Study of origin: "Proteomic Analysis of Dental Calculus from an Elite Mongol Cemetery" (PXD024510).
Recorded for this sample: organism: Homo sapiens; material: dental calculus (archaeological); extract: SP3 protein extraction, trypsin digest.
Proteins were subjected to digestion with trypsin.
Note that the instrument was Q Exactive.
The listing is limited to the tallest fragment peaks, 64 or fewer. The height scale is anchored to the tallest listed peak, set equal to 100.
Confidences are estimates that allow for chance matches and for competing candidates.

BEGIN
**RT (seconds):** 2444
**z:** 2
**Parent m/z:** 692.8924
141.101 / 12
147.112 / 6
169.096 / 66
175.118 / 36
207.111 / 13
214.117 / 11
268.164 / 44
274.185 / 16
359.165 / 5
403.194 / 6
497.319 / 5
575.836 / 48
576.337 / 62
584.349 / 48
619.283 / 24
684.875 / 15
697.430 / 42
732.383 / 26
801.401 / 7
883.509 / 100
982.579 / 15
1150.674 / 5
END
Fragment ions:
m/z 147.112: y1
m/z 497.319: y4
m/z 584.349: y5
m/z 697.430: y6
m/z 883.509: y7
m/z 982.579: y8
m/z 1150.674: y10
m/z 575.836: y10^2+
m/z 403.194: b4
m/z 207.111: a2
m/z 141.101: internal AP-CO
m/z 169.096: internal AP
m/z 268.164: internal PAV
m/z 576.337: y10^2+ iso1
ID: YAPAVWISPRPK - 0.99
PTMs: none | Molecular formula: C67H101N17O15 | Theoretical neutral mass: 1383.7663 Da | Precursor error: +2.8 ppm | Backbone bonds with an ion: 7 of 11 | Neutral mass: 1383.770 Da | Stretches of unproven order: Y1-A2, P3-A4, P9-P11